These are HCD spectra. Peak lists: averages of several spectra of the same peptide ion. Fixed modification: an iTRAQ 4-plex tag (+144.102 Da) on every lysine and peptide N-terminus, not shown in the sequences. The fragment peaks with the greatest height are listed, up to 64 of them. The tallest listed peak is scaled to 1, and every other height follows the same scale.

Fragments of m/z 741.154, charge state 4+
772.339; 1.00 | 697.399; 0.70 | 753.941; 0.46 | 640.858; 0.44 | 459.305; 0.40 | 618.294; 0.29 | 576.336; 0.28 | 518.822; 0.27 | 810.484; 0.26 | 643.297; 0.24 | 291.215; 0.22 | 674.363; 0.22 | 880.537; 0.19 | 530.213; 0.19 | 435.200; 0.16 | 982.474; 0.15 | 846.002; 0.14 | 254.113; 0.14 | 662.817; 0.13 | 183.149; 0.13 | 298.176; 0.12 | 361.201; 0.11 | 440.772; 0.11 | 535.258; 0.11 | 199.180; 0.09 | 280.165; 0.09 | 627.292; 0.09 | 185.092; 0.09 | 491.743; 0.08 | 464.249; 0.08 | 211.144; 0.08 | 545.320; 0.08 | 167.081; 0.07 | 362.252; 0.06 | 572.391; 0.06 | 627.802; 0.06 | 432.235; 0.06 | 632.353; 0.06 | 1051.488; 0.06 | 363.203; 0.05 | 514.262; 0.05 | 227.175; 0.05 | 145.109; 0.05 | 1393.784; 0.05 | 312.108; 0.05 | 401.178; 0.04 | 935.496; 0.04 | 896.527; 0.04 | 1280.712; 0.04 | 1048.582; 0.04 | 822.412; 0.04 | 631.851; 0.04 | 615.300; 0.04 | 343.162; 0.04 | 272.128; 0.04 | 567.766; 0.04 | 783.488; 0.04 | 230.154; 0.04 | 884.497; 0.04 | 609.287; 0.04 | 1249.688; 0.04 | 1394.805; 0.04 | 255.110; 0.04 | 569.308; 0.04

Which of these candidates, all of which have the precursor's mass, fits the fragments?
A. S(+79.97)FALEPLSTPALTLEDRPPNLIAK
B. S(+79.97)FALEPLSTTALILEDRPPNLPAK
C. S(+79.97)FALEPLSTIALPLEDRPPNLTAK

Answer: B
Matched b and y ion counts: 8 for A, 23 for B and 8 for C.

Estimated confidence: 0.99
Explained peaks:
- 291.215: y1+
- 362.252: y2+
- 459.305: y3+
- 230.154: y3++
- 572.391: y4+
- 783.488: y6+
- 880.537: y7+
- 440.772: y7++
- 518.822: y8++
- 576.336: y9++
- 1280.712: y10+
- 640.858: y10++
- 1393.784: y11+
- 697.399: y11++
- 753.941: y12++
- 810.484: y13++
- 846.002: y14++
- 896.527: y15++
- 312.108: b1+
- 530.213: b3+
- 643.297: b4+
- 772.339: b5+
- 982.474: b7+
- 631.851: y10-H2O++
- 361.201: b2-H3PO4+
- 432.235: b3-H3PO4+
- 545.320: b4-H3PO4+
- 674.363: b5-H3PO4+
- 884.497: b7-H3PO4+
- 1051.488: b8-H2O+
- 615.300: a4+
- 183.149: int(PL-CO)
- 199.180: int(LI-CO)
- 211.144: int(PL)
- 227.175: int(LI)
- 280.165: int(PLS-H2O)
- 298.176: int(PLS)
- 401.178: int(EDR)
- 514.262: int(LEDR)
- 145.109: intact tag
- 632.353: y10-H2O++ isotope
- 1394.805: y11+ isotope